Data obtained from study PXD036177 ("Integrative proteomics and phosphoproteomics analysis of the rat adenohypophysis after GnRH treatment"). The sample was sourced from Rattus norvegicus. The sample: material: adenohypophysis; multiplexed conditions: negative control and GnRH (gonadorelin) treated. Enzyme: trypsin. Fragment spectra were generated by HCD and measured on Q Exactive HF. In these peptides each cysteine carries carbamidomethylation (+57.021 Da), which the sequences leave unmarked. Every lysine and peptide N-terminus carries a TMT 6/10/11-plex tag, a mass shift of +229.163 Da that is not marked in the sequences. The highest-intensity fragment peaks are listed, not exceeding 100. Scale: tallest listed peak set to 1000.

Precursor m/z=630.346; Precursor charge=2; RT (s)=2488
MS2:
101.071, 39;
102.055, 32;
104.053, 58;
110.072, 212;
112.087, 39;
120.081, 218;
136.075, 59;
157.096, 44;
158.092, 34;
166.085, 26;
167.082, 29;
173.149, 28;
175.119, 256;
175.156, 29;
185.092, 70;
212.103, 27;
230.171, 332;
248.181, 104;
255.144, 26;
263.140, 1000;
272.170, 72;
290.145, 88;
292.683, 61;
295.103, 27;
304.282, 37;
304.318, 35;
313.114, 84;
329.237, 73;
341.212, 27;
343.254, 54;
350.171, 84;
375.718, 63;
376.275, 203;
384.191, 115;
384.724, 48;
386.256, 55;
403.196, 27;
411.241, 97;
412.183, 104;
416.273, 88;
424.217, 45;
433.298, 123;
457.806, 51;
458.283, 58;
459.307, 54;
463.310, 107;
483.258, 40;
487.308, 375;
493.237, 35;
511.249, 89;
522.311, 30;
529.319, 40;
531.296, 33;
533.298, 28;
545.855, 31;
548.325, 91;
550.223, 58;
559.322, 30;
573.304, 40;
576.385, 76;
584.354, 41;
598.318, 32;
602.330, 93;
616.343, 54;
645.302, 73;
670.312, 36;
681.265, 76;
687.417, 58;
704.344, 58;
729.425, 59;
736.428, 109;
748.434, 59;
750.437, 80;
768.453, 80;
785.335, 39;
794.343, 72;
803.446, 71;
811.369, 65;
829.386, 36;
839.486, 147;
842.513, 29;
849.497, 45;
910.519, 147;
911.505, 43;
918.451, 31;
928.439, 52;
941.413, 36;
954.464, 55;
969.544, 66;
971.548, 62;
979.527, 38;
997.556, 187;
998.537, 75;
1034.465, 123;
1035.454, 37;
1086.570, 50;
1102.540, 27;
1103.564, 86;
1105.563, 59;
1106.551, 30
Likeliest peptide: VSAPPSAASPF
How sure: 0.99
Chemical formula: C55[13C]4H91N12[15N]O17 | Theoretical neutral mass: 1258.6760 Da | Backbone bonds with an ion: 9 of 10 | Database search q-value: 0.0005 | Species: Rattus norvegicus | Order not fixed by the main ion series: P5-S6
What each peak is: [(120.081, "Imm-F"), (166.085, "y1"), (230.171, "whole tag"), (263.140, "y2"), (329.237, "b1"), (350.171, "y3"), (403.196, "y4-H2O"), (416.273, "b2"), (424.217, "internal-PPSAA"), (459.307, "a3"), (487.308, "b3"), (511.249, "internal-PPSAAS"), (584.354, "b4"), (750.437, "b6-H2O"), (768.453, "b6"), (839.486, "b7"), (910.519, "b8"), (979.527, "b9-H2O"), (997.556, "b9")]